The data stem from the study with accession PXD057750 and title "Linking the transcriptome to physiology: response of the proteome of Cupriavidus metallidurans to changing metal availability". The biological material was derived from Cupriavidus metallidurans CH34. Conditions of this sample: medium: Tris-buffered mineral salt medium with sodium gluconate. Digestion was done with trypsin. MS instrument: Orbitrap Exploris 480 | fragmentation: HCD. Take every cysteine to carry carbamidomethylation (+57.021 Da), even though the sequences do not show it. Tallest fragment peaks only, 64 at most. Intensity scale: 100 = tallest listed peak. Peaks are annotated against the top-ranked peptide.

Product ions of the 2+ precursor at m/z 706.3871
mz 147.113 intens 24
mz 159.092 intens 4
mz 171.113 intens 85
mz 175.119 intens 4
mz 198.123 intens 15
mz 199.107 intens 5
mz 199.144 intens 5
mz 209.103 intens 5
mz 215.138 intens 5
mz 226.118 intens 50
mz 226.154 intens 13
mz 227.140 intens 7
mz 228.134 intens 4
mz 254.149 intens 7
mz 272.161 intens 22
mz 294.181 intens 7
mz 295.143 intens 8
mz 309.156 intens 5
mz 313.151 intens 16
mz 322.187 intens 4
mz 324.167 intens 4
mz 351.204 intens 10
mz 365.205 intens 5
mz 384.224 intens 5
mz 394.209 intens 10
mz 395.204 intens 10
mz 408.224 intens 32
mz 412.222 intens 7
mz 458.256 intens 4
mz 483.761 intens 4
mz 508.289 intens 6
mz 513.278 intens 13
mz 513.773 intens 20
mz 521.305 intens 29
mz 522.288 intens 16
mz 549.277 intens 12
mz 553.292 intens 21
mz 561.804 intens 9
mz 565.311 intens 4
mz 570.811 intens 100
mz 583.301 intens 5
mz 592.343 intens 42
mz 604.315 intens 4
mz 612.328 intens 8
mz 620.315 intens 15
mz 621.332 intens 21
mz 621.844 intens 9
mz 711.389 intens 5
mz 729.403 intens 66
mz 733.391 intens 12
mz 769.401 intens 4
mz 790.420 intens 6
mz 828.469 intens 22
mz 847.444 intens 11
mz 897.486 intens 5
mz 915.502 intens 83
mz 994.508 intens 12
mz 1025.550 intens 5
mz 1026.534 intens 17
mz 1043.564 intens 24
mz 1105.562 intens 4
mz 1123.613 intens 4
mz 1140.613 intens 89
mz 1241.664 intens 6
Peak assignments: {"y1": 147.11, "y2": 294.18, "y3": 351.20, "y4": 408.22, "y5": 521.31, "y6": 592.34, "y7": 729.40, "y7++": 365.21, "y8": 828.47, "y9": 915.50, "y9++": 458.26, "y10": 1043.56, "y10++": 522.29, "y11": 1140.61, "y11++": 570.81, "y12": 1241.66, "y12++": 621.33, "b2": 171.11, "b3": 272.16, "y9-H2O": 897.49, "y10-H2O": 1025.55, "y10-NH3": 1026.53, "y10-H2O++": 513.28, "y10-NH3++": 513.77, "y11-H2O++": 561.80, "y12-H2O++": 612.33, "b3-H2O": 254.15, "internal PQ-CO": 198.12, "internal TP": 199.11, "internal HA": 209.10, "internal LT": 215.14, "internal PQ": 226.12, "internal LGG": 228.13, "internal PQS": 313.15, "internal HAL": 322.19, "internal SVH": 324.17, "internal SVHA": 395.20, "internal PQSV": 412.22, "internal PQSVH": 549.28, "internal PQSVHA": 620.32}
Best hit: GLTPQSVHALGGFK 0.99
Modifications: none
Formula: C64H102N18O18
Calculated monoisotopic mass: 1410.7619 Da
Error: -1.6 ppm
Bond coverage: 12 of 13
Taxon: Cupriavidus metallidurans
Observed mass: 1410.760 Da
Residues the ladder does not order: G1-L2